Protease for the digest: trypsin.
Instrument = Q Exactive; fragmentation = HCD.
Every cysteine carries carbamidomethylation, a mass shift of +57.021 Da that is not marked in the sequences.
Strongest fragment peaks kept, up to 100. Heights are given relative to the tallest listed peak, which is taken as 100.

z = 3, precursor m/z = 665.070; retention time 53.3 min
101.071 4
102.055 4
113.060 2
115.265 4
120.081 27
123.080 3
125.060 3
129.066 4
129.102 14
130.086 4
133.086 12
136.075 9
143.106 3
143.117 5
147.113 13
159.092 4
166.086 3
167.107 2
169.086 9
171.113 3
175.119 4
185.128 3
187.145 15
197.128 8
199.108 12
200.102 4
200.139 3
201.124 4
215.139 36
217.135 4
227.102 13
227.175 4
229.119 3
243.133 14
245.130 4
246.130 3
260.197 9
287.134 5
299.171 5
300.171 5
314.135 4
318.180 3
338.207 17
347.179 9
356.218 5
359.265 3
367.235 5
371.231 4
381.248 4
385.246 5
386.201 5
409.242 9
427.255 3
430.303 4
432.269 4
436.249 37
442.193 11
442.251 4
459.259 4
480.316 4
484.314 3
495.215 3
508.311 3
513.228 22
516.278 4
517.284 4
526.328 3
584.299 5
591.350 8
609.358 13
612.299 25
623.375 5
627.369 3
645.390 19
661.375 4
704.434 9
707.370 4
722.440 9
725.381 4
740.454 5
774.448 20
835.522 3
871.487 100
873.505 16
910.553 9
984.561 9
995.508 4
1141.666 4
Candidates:
  EILAVTLLGVIPESQAVLK, probability 99%
PTMs: none | Formula: C92H161N21O27 | Theoretical neutral mass: 1992.1871 Da | Bonds covered: 14 of 18 | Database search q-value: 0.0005 | Neutral mass: 1992.188 Da | Order not shown by the fragments: E1-I2, L8-G9, P12-E13, S14-Q15
Fragment ions: 871.49 (y8), 436.25 (y8(2+)), 215.14 (a2), 612.30 (internal PESQAV), 513.23 (internal PESQA), 645.39 (y6), 338.21 (b3-H2O), 243.13 (b2), 129.10 (y1-H2O), 227.10 (internal PE), 147.11 (y1), 609.36 (b6-H2O), 199.11 (internal PE-CO), 442.19 (internal PESQ), 260.20 (y2), 722.44 (b7-H2O), 984.56 (y9), 910.55 (b9), 409.24 (b4-H2O), 367.24 (internal GVIP), 356.22 (b3), 299.17 (internal QAV), 385.25 (internal LAVT), 740.45 (b7), 143.12 (internal AV-CO), 287.13 (internal SQA), 386.20 (internal SQAV), 314.14 (internal PES), 102.06 (a1), 101.07 (Q immonium), 201.12 (internal VT), 430.30 (y4), 227.18 (internal IL), 130.09 (y1-NH3), 200.10 (internal QA), 427.26 (b4), 508.31 (b5-H2O), 185.13 (internal LA), 835.52 (b8-H2O), 526.33 (b5), 171.11 (internal AV), 627.37 (b6), 359.27 (y3)